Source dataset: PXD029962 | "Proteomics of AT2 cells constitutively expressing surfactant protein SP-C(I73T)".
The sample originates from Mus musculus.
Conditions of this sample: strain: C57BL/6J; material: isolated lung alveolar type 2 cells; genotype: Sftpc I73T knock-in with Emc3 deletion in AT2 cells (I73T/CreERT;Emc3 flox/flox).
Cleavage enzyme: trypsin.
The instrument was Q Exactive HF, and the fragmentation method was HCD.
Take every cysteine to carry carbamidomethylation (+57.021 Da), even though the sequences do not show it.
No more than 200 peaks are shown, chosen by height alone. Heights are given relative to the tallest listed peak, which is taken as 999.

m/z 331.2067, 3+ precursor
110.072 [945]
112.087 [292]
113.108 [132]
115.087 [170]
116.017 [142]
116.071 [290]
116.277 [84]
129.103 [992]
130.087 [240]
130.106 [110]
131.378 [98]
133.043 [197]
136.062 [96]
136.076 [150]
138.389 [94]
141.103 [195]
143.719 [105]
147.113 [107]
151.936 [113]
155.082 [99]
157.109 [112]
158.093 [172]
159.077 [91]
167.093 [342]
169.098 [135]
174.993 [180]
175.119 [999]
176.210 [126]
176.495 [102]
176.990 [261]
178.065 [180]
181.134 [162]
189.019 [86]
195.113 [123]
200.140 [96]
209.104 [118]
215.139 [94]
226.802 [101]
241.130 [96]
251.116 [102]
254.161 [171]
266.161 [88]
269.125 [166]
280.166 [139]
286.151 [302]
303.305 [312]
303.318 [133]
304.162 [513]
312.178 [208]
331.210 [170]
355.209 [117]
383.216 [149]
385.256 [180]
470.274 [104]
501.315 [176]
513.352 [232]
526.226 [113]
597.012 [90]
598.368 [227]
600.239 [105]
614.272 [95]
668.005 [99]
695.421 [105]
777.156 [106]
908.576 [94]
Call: KAPPPTRPK
Probability: 90%
Modified residues: none; Molecular formula: C45H78N14O11; Calculated mass: 990.5974 Da; Bond coverage: 5 of 8; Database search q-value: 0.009; Measured neutral mass: 990.598 Da
Peak annotations: 147.11 (y1+); 501.32 (y4+); 598.37 (y5+); 695.42 (y6+); 200.14 (b2+); 129.10 (y1-H2O+); 130.09 (y1-NH3+); 280.17 (b3-NH3+); 331.21 (precursor+++); 112.09 (imm R-NH3); 130.11 (y1-H2O+ M+1)